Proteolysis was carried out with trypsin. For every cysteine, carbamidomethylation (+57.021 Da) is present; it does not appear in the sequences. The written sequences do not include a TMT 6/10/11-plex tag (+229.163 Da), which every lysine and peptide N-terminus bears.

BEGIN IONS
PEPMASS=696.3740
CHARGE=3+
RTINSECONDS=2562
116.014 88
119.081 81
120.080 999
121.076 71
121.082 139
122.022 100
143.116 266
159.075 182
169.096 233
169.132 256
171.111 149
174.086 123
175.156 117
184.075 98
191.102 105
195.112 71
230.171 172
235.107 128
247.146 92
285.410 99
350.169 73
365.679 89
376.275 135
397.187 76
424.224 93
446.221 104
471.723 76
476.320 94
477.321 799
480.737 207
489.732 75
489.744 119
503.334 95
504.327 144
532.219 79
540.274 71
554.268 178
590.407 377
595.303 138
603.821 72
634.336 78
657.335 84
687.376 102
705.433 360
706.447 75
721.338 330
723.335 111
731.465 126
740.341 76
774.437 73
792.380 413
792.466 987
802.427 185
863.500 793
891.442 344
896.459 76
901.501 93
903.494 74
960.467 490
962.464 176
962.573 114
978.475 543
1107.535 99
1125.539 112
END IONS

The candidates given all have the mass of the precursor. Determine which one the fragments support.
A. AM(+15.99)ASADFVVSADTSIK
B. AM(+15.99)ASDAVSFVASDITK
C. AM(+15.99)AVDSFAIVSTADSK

Final answer: B, AM(+15.99)ASDAVSFVASDITK.

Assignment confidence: 99%
What each peak is:
376.275	y1 +K
477.321	y2 +T
590.407	y3 +I
705.433	y4 +D
792.466	y5 +S
863.500	y6 +A
962.573	y7 +V
721.338	b5
792.380	b6 +A
891.442	b7 +V
978.475	b8 +S
1125.539	b9 +F
657.335	b5-CH4SO
960.467	b8-H2O
1107.535	b9-H2O
159.075	internal AS
171.111	internal AV
235.107	internal SF
120.080	F immonium
230.171	intact tag
121.082	F immonium 13C